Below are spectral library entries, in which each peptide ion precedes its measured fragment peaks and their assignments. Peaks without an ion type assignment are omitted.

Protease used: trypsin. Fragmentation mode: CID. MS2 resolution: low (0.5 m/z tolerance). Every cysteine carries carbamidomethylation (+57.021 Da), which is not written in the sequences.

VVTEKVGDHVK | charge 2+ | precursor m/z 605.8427
557.18=100 = b5+
654.22=63 = y6+
713.32=47 = b7+
911.36=34 = y8+
498.28=33 = y4+
655.22=32 = y6+ iso1
912.27=24 = y8+ iso1
656.30=23 = b6+
300.05=12 = b3+
555.24=10 = y5+
272.06=10 = a3+
499.20=9 = y4+ iso1
782.33=9 = y7+
657.29=6 = b6+ iso1
How sure: confident